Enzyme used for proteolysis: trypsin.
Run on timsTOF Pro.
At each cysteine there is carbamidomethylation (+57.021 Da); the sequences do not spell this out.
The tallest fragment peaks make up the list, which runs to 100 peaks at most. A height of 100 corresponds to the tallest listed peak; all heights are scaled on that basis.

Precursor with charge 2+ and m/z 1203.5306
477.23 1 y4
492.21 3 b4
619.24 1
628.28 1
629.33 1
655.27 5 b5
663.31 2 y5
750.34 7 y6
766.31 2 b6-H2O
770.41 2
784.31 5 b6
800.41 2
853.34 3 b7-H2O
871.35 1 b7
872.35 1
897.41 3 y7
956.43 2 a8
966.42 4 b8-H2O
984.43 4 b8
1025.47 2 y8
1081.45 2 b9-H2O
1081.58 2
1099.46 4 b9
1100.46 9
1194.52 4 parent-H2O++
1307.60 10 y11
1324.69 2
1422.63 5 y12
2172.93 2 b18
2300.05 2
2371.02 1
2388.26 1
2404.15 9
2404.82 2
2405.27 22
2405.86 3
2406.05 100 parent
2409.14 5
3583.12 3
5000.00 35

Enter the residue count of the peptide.
20 residues.

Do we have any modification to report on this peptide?
The answer is no.

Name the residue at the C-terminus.
Lysine, K.

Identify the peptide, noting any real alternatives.
FSQEYESIDPGQQFSWENSK 0.99

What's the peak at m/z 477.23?
The peak at m/z 477.23 belongs to y4, i.e. the last 4 residues (ENSK), charge 1+.

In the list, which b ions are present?
b4, b5, b6, b7, b8, b9 and b18.

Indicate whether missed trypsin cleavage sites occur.
No.